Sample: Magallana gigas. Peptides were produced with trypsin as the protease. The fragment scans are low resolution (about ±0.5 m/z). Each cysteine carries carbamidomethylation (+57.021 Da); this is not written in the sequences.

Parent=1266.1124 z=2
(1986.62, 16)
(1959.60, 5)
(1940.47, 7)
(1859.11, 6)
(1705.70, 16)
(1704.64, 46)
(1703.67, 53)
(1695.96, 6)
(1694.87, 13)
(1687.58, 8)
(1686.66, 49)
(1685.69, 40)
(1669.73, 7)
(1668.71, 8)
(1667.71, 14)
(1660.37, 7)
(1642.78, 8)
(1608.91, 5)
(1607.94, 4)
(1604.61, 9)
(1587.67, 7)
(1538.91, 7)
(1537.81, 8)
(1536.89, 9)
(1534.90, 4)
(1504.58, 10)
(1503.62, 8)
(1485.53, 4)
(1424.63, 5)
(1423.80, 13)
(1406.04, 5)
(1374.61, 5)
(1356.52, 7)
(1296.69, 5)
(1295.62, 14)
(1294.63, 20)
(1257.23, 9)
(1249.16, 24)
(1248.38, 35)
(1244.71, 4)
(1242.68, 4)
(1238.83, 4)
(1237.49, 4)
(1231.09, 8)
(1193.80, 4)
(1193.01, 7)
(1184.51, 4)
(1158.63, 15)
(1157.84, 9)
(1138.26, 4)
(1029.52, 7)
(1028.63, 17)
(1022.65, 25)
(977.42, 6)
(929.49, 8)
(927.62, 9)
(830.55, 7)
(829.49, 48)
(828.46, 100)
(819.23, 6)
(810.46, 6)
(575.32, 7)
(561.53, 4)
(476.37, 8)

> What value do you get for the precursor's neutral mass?
2530.210 Da, obtained as 2 × (m/z − 1.00728).

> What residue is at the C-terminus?
Lysine (K).

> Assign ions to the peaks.
y4 = 476.37 | y5 = 575.32 | y8 = 828.46 | y9 = 927.62 | y10 = 1028.63 | y11 = 1157.84 | y12 = 1294.63 | y13 = 1423.80 | y14 = 1536.89 | y15 = 1607.94 | y16 = 1694.87 | y19 2+ = 1022.65 | b11 = 1237.49 | b12 = 1374.61 | b13 = 1503.62 | b14 = 1604.61 | b15 = 1703.67 | y8-H2O = 810.46 | b7-H2O = 819.23 | b9-H2O = 977.42 | b12-H2O = 1356.52 | b13-H2O = 1485.53 | b14-NH3 = 1587.67 | b15-H2O = 1685.69 | b15-NH3 = 1686.66 | y17 2+ or b17 2+ = 929.49 | precursor-H2O 2+ = 1257.23 | y8 iso1 = 829.49 | y10 iso1 = 1029.52 | y12 iso1 = 1295.62 | y13 iso1 = 1424.63 | y14 iso1 = 1537.81 | b15-NH3 iso1 = 1687.58 | y16 iso1 = 1695.96 | b15 iso1 = 1704.64

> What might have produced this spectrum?
EQTEGEYSALEHETVPGVVESLK (0.99)

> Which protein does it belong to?
Isocitrate dehydrogenase [NAD] subunit, mitochondrial (CGI_10026892, K1QVI0), residues 382 to 404 (other genes whose proteins hold it: 2).